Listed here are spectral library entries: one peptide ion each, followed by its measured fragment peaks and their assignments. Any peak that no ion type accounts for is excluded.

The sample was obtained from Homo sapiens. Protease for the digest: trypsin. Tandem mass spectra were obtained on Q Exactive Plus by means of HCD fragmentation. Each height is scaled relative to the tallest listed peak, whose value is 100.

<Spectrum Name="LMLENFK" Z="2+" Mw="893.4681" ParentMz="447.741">
<productMz>120.08 129.10 147.11 217.14 243.13 245.13 294.18 357.18 408.22 519.26 537.26 650.35 781.39</productMz>
<height>16 10 10 70 8 24 15 15 10 8 24 100 44</height>
<ion>"imm(F)" "y_1-18" "y_1" "a_2" "internal LE" "b_2" "y_2" "internal LEN" "y_3" "y_4-18" "y_4" "y_5" "y_6"</ion>
</Spectrum>
Chance of being right: 99%

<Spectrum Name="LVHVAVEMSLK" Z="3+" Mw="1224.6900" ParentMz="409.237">
<productMz>110.07 129.10 130.09 147.11 173.13 201.12 209.14 237.13 260.20 308.17 330.11 332.21 347.23 348.12 350.22 449.29 478.27 492.33 507.27 520.32 556.81 589.30 607.31 619.39 706.39 748.44 777.43 876.48</productMz>
<height>29 32 25 54 9 10 14 40 32 9 13 8 57 11 66 45 57 11 18 100 15 45 60 38 21 14 15 14</height>
<ion>"imm(H)" "y_1-18" "y_1-17" "y_1" "internal SL-28" "internal SL" "internal VH-28" "internal VH" "y_2" "internal HVA" "internal EMS-18" "b_3-18" "y_3" "internal EMS" "b_3" "b_4" "y_4" "a_5" "y_9(2+)" "b_5" "y_10(2+)" "y_5-18" "y_5" "b_6" "y_6" "b_7" "y_7" "y_8"</ion>
</Spectrum>
Chance of being right: 99%

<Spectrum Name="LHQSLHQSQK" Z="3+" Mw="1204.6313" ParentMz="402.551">
<productMz>110.07 129.10 130.09 147.11 223.16 251.15 314.16 345.17 362.20 364.86 379.20 396.88 422.72 449.22 457.24 466.24 469.25 469.74 472.26 473.24 478.26 490.26 546.78 561.31 627.32</productMz>
<height>100 99 24 26 10 22 7 40 8 43 40 6 4 4 4 13 10 18 6 6 5 10 11 6 5</height>
<ion>"imm(H)" "y_1-18" "y_1-17" "y_1" "a_2" "b_2" "y_5(2+)" "y_3-17" "y_3" "y_9(3+)" "b_3" "precursor-17(3+)" "b_7(2+)" "b_4-17" "b_8-18(2+)" "b_4" "y_8-18(2+)" "y_8-17(2+)" "y_4-18" "y_4-17" "y_8(2+)" "y_4" "y_9(2+)" "b_5-18" "y_5"</ion>
</Spectrum>
Chance of being right: 99%

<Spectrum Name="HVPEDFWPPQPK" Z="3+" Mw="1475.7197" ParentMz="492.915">
<productMz>110.07 120.08 129.10 130.09 147.11 159.09 197.13 209.14 226.12 237.13 244.17 283.67 323.17 342.13 469.28 489.20 566.33 578.26 697.33 725.32</productMz>
<height>15 41 14 5 7 100 6 17 7 22 18 23 10 8 19 11 92 14 8 35</height>
<ion>"imm(H)" "imm(F)" "y_1-18" "y_1-17" "y_1" "imm(W)" "internal VP" "a_2" "internal PQ" "b_2" "y_2" "y_5(2+)" "internal PPQ" "internal PED" "y_4" "internal PEDF" "y_5" "b_5" "a_6" "b_6"</ion>
</Spectrum>
Chance of being right: 99%

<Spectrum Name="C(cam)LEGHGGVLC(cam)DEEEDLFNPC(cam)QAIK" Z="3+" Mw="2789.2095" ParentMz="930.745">
<productMz>120.08 129.10 130.09 133.04 147.11 245.08 246.13 259.09 260.20 274.12 276.07 331.24 356.11 358.69 374.12 386.15 389.15 403.17 405.11 442.26 457.18 459.29 503.16 518.19 570.27 597.25 599.76 619.33 664.28 716.38 728.80 782.37 793.32 810.36 813.39 830.42 841.83 850.83 923.44 977.49 1083.48 1090.57 1198.49 1205.60 1327.55 1334.65 1456.59 1700.66</productMz>
<height>22 7 11 14 32 8 13 10 9 17 7 9 10 15 12 7 6 5 10 5 14 8 5 4 8 5 6 6 15 100 18 8 13 35 5 70 14 41 43 72 19 13 18 21 21 15 7 7</height>
<ion>"imm(F)" "y_1-18" "y_1-17" "a_1" "y_1" "internal DE" "a_2" "internal EE" "y_2" "b_2" "internal C(cam)D" "y_3" "internal DEE-18" "y_6(2+)" "internal DEE" "internal PC(cam)Q" "internal LC(cam)D" "b_3" "internal C(cam)DE" "y_4-17" "internal PC(cam)QA" "y_4" "internal DEEE" "internal LC(cam)DE" "internal PC(cam)QAI" "b_5" "b_11(2+)" "y_5" "b_12(2+)" "y_6" "b_13(2+)" "a_8" "b_14(2+)" "b_8" "y_7-17" "y_7" "b_15-18(2+)" "b_15(2+)" "b_9" "y_8" "b_10" "y_9" "b_11" "y_10" "b_12" "y_11" "b_13" "b_15"</ion>
</Spectrum>
Chance of being right: 99%

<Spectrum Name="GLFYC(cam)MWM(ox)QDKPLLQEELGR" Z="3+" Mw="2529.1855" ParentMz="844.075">
<productMz>120.08 136.08 143.12 159.09 171.11 175.12 232.14 243.13 259.09 318.18 324.10 345.22 471.17 527.80 603.31 704.88 713.40 731.37 754.91 786.91 787.40 879.94 891.43 913.47 913.98 945.47 993.48 1025.49 1054.59 1075.01 1107.02 1180.56 1182.69</productMz>
<height>100 18 36 4 20 13 5 5 6 29 6 5 8 11 9 6 7 16 6 14 17 24 6 8 14 26 22 48 44 14 37 14 9</height>
<ion>"imm(F)" "imm(Y)" "a_2" "imm(W)" "b_2" "y_1" "y_2" "internal EL" "internal EE" "b_3" "internal YC(cam)" "y_3" "internal FYC(cam)" "y_9(2+)" "y_5" "y_12-17(2+)" "y_12(2+)" "y_6" "y_13-64(2+)" "y_13(2+)" "y_13(2+) M+1" "y_14(2+)" "b_14-18(2+)" "y_15-64(2+)" "y_15-64(2+) M+1" "y_15(2+)" "y_16-64(2+)" "y_16(2+)" "y_9" "y_17-64(2+)" "y_17(2+)" "y_18(2+)" "y_10"</ion>
</Spectrum>
Chance of being right: 90%